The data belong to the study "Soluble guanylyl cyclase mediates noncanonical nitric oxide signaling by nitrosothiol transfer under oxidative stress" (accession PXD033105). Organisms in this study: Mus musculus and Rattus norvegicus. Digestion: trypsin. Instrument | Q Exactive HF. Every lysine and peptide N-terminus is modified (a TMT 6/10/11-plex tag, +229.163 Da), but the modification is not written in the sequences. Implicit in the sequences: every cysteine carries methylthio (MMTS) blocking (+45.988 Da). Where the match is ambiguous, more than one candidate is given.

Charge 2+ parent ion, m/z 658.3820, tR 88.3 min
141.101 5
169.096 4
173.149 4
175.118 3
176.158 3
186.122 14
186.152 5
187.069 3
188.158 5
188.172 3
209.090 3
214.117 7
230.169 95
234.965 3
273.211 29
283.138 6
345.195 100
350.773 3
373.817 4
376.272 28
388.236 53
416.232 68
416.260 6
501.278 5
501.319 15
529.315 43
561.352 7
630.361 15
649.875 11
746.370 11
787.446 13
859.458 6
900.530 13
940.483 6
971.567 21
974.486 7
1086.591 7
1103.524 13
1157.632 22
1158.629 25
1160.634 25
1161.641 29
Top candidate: DALEPGQK (confidence 0.98)
PTMs: only the fixed ones; Mass error: -4.1 ppm; Bond coverage: 5 of 7; Measured neutral mass: 1314.749 Da
Peak identities: 376.272 is y1, 561.352 is y3, 787.446 is y5, 900.530 is y6, 971.567 is y7, 345.195 is b1, 416.232 is b2, 529.315 is b3, 940.483 is b7, 388.236 is a2, 501.319 is a3, 283.138 is int. PGQ, 230.169 is cleaved tag